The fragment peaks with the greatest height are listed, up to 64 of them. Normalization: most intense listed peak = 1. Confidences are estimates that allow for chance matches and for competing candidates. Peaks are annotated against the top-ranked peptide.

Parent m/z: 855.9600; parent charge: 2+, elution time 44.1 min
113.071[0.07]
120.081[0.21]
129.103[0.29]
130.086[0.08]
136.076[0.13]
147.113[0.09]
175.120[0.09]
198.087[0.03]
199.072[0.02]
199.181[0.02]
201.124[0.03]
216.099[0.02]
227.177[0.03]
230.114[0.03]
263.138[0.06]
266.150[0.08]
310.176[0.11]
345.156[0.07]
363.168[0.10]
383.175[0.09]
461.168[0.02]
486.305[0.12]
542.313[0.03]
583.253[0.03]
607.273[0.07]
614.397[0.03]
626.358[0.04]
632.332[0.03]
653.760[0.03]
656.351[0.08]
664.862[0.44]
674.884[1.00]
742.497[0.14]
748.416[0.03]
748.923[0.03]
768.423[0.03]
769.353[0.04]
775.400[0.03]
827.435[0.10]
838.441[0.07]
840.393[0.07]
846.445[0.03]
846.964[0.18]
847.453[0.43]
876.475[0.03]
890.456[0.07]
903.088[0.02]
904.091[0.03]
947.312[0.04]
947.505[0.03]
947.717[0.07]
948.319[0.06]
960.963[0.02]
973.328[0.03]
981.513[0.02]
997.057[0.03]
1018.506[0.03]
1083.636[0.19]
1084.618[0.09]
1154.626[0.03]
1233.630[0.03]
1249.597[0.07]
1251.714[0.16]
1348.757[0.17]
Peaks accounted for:
imm F: 120.081
y1: 175.120
b2-H2O: 198.087
b2-NH3: 199.072
b2: 216.099
int. PPA: 266.150
b3-H2O: 345.156
b3: 363.168
y4: 486.305
y9(2+): 542.313
int. PPAPED: 607.273
y5: 614.397
y11(2+): 626.358
y12(2+): 674.884
y6: 742.497
y13(2+): 748.416
y13(2+) M+1: 748.923
parent-H2O(2+): 846.964
parent-NH3(2+): 847.453
y11: 1251.714
y12: 1348.757
Best match: QSFPPAPEDKKPLTR (prob. 0.90)
Mods: none; Chemical formula: C77H123N21O23; Calculated mass: 1709.9101 Da; Error: -2.7 ppm; Explained intensity: 51%; Source protein: Beta-arrestin-1 (ARRB1, P49407); Location: 85-99; Taxon: Homo sapiens; Neutral mass: 1709.905 Da

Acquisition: Organism of origin: Homo sapiens. Fragmentation by HCD.